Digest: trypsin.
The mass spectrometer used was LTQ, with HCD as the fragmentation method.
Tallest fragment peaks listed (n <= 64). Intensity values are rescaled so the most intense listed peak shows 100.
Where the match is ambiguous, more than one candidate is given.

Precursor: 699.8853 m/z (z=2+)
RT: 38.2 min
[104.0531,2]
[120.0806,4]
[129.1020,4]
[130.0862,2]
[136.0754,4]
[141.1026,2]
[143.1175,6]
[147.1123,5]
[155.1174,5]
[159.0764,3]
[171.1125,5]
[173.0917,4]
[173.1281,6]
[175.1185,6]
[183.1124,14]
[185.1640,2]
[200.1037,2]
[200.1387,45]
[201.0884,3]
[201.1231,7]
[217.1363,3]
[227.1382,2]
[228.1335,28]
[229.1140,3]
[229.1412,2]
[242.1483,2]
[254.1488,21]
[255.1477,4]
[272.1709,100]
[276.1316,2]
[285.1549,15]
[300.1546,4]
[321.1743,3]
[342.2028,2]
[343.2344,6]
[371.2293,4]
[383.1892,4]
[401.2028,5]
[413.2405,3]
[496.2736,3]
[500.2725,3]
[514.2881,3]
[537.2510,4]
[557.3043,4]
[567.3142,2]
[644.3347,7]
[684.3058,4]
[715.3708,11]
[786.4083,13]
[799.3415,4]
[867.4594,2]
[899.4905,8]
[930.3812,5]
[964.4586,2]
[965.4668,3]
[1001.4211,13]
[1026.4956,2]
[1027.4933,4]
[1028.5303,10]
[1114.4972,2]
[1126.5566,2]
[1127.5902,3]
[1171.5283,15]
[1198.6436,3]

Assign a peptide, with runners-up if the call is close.
VTAVELAASGIDPR
Posterior probability: 99%

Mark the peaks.
143.1175 (int(AV-CO)) | 159.0764 (int(AS)) | 171.1125 (int(AV)) | 173.0917 (int(TA)) | 173.1281 (a2) | 175.1185 (y1) | 183.1124 (b2-H2O) | 201.1231 (b2) | 254.1488 (b3-H2O) | 255.1477 (y2-NH3) | 272.1709 (y2) | 300.1546 (int(AVE)) | 342.2028 (int(VEL)) | 343.2344 (a4) | 371.2293 (b4) | 383.1892 (int(GIDP)) | 401.2028 (int(TAVE)) | 413.2405 (int(AVEL)) | 500.2725 (b5) | 557.3043 (y5) | 644.3347 (y6) | 715.3708 (y7) | 786.4083 (y8) | 1028.5303 (y10) | 1127.5902 (b12) | 1198.6436 (y12)